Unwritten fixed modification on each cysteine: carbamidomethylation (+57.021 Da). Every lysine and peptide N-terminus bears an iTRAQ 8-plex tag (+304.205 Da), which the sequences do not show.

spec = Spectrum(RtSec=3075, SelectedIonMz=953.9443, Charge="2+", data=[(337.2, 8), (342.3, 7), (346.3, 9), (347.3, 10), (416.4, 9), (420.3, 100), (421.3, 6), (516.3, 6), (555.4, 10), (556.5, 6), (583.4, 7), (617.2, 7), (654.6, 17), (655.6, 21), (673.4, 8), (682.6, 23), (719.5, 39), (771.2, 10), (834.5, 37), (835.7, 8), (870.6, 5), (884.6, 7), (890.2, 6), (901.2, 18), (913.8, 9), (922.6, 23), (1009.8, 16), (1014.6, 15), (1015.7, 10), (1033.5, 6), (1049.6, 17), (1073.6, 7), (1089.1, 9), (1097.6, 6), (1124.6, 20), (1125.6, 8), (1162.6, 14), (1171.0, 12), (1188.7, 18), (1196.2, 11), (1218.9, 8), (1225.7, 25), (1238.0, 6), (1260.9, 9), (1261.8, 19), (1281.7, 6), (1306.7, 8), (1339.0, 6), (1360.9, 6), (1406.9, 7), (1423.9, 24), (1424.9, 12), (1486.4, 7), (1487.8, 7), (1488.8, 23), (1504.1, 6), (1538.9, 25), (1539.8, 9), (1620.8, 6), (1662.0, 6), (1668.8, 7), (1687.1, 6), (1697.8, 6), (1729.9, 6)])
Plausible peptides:
#1 DYVM[Oxidation]EDDVNM[Oxidation]AIR | 90%
PTMs: oxidation on M4 and oxidation on M10 | Formula: C72[13C]7H127N20[15N]O29S2 | Intensity explained: 37% | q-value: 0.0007 | Protein match: DNA replication licensing factor MCM2 (Mcm2, D3ZP96) | Position in protein: 785-797 | Neutral mass: 1905.874 Da | Order taken from the database: M4-D6, V8-R13
Annotation:
| m/z | ion |
|---|---|
| 342.3 | y3-NH3 |
| 420.3 | b1 |
| 421.3 | b1 isotope |
| 555.4 | a2 |
| 583.4 | b2 |
| 654.6 | a3 |
| 682.6 | b3 |
| 719.5 | y6 |
| 834.5 | y7 |
| 1073.6 | b6 |
| 1188.7 | b7 |
| 1225.7 | y10 |
| 1306.7 | y11-H2O |
| 1487.8 | y12 |

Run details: Organism: Rattus rattus. Sample details: material: INS-1E insulinoma cells; strain: INS-1E. The proteins were cleaved with trypsin. MS2 spectra: CID, acquired on LTQ Orbitrap Velos. The fragment scans are low resolution (about ±0.5 m/z).